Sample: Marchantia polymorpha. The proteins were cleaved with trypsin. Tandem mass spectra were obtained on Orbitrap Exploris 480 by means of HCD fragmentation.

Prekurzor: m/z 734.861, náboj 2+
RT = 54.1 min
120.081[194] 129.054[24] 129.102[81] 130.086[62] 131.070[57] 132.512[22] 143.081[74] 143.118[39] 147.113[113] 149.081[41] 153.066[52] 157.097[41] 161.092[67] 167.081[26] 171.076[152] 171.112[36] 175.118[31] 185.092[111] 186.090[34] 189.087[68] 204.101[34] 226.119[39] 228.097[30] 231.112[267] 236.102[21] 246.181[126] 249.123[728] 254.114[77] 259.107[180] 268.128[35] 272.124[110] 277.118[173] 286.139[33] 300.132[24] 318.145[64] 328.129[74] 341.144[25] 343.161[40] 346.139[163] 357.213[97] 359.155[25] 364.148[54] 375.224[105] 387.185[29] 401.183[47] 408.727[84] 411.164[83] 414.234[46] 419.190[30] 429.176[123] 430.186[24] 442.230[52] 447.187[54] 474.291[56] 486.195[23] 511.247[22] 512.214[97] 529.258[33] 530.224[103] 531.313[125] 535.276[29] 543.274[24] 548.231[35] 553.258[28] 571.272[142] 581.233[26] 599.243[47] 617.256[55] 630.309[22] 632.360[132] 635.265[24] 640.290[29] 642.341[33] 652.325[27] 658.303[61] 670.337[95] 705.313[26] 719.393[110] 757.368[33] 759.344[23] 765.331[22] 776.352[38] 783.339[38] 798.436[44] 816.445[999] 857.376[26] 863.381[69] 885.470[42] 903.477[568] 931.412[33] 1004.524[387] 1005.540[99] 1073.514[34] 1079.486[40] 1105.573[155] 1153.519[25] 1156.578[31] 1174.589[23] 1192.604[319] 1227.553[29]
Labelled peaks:
ion	m/z
y8	816.445
a2	249.123
y9	903.477
y10	1004.524
y12	1192.604
immonium F	120.081
b2-18	259.107
b2	277.118
b3-18	346.139
y11	1105.573
internal ST-18	171.076
internal PSTGVE	571.272
y6	632.360
y2	246.181
y5	531.313
y1	147.113
internal SP	185.092
internal SPS	272.124
y7	719.393
y3	375.224
y3-18	357.213
y13^2	670.337
y8^2	408.727
y1-18	129.102
internal SPS-18	254.114
internal ST	189.087
internal ST-28	161.092
y1-17	130.086
y4	474.291
b4-18	447.187
b3	364.148
internal PSTGV	442.230
y8-18	798.436
y9-18	885.470
internal GV	157.097
internal PSTG	343.161
internal TSP-18	268.128
b5-18	548.231
internal TSP	286.139
internal TTSP	387.185
internal SP-18	167.081
b6-18	635.265
y12-18	1174.589
Best hit: EFSTTSPSTGVEVK
Match probability: 99%
Other candidates: none
PTMs: none
Chemical formula: C63H101N15O25
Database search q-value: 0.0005
Neutral mass: 1467.707 Da
Order not fixed by the main ion series: none